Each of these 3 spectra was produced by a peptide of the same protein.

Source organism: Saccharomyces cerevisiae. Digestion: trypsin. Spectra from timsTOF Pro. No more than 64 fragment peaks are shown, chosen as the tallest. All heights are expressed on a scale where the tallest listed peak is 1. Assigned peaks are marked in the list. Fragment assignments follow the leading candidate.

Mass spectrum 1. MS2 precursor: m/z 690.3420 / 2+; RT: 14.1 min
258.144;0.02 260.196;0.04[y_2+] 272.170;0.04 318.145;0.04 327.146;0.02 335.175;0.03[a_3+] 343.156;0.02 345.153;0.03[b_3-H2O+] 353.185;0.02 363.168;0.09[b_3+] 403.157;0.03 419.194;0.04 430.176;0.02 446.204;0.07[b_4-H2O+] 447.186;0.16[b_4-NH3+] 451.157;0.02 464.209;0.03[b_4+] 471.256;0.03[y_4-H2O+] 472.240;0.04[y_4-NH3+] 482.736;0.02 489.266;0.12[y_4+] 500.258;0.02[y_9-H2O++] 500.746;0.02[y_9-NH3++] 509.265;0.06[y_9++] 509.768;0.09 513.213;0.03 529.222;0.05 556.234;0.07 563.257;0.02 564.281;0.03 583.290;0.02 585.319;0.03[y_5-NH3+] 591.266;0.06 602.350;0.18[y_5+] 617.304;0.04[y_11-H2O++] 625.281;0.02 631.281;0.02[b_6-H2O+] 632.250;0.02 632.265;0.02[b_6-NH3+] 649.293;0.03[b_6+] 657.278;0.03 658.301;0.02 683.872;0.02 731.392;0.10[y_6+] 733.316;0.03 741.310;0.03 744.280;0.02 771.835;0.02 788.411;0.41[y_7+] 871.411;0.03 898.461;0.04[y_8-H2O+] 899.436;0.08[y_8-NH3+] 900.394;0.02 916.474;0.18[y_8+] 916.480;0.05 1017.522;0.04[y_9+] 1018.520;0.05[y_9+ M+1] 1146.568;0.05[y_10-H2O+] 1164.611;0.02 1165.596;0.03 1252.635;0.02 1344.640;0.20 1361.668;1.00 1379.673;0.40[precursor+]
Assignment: QSFTQGELNDLK
Estimated confidence: confident
Lower-ranked matches: -

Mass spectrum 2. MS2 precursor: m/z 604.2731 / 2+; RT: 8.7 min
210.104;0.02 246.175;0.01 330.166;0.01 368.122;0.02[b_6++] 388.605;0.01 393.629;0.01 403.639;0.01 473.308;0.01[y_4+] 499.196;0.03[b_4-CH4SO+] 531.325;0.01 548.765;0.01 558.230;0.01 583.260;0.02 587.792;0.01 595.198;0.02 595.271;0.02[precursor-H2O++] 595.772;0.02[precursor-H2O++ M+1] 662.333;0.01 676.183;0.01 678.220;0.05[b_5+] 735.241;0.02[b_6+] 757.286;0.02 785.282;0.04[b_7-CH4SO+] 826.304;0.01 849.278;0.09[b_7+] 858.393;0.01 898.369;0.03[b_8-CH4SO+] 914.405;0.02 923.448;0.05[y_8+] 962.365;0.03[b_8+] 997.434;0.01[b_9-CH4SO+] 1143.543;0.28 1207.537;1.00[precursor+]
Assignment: HM(+15.99)DYDGNIVK
Estimated confidence: confident
Lower-ranked matches: -

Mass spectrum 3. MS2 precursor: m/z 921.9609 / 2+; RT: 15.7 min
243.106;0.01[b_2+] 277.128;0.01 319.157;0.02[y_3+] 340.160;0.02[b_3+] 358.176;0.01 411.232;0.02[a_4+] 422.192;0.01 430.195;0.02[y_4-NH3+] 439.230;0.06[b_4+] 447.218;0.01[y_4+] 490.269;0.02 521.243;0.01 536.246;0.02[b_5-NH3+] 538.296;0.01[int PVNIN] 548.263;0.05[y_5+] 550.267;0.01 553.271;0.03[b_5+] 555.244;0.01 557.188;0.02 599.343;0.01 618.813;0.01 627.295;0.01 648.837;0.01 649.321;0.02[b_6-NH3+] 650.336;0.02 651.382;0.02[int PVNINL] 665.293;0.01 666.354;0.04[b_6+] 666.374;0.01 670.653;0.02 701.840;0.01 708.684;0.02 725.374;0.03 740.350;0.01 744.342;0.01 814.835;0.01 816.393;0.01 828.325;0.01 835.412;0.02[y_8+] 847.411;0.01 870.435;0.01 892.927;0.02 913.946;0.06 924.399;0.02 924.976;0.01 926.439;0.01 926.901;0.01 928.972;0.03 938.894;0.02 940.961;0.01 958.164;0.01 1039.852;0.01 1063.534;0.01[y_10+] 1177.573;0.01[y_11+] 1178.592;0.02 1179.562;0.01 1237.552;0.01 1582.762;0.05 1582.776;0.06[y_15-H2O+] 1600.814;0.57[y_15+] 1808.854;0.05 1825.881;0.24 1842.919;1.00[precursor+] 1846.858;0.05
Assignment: NQPVNINLDSSITQDGK
Estimated confidence: confident
Lower-ranked matches: -

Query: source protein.
Nucleoporin POM152 (POM152, P39685).

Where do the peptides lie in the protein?
QSFTQGELNDLK (445-456), NQPVNINLDSSITQDGK (460-476), HMDYDGNIVK (861-870).

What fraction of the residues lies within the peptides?
39/1337 residues (3%).